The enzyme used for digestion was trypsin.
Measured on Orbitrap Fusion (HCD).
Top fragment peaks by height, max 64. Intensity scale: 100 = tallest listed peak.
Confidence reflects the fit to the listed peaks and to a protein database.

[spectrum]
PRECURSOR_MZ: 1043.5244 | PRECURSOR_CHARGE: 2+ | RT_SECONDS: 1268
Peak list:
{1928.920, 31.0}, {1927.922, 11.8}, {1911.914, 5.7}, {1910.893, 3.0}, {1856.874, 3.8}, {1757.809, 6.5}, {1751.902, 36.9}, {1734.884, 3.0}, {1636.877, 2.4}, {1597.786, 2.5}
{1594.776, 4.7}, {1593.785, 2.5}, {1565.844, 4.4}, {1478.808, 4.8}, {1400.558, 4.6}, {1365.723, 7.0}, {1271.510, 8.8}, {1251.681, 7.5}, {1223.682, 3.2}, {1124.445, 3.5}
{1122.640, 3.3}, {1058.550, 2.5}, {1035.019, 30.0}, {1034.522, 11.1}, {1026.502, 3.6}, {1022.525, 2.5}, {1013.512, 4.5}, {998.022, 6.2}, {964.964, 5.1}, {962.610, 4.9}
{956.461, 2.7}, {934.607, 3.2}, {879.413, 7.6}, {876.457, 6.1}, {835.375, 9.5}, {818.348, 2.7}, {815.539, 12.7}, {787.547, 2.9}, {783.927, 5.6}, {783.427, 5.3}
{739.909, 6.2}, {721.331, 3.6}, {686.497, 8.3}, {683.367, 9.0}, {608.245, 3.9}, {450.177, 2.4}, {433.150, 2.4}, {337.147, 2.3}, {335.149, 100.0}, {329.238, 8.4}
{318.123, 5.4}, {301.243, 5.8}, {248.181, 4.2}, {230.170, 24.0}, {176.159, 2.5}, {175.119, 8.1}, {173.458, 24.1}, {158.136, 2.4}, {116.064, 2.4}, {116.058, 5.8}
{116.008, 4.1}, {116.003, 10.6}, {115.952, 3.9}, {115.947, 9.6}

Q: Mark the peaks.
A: 175.119 (y1 +R), 335.149 (y2 +C[+57.0215]), 450.177 (y3 +D), 608.245 (y5 +SA), 721.331 (y6 +L), 835.375 (y7 +N), 1124.445 (y9 +C[+57.0215]E), 1271.510 (y10 +F), 1400.558 (y11 +E), 1757.809 (y12 +K[+229.1629]), 879.413 (y12(2+)), 329.238 (b1 +[+229.1629]-V), 686.497 (b2 +K[+229.1629]), 815.539 (b3 +E), 962.610 (b4 +F), 1122.640 (b5 +C[+57.0215]), 1251.681 (b6 +E), 1365.723 (b7 +N), 683.367 (b7(2+)), 1478.808 (b8 +L), 739.909 (b8(2+)), 1565.844 (b9 +S), 783.427 (b9(2+)), 1636.877 (b10 +A), 1751.902 (b11 +D), 876.457 (b11(2+)), 318.123 (y2-NH3), 433.150 (y3-NH3), 818.348 (y7-NH3), 1734.884 (b11-NH3), 301.243 (a1), 787.547 (a3), 934.607 (a4), 1223.682 (a6), 1034.522 (prec-H2O(2+)), 1035.019 (prec-NH3(2+)), 230.170 (tag ion), 783.927 (b9(2+) M+1)

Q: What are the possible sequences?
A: [+229.1629]-VK[+229.1629]EFC[+57.0215]ENLSADC[+57.0215]R, 0.99

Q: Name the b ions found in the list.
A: b1, b2, b3, b4, b5, b6, b7, b8, b9, b10 and b11.

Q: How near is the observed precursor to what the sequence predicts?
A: Theory gives m/z 1043.5267; the error is then -2.2 ppm.

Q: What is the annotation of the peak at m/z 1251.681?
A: m/z 1251.681 is b6: the first 6 residues (VKEFCE), charge 1+.

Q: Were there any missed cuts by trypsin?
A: Yes, 1; the enzyme did not cut after K2.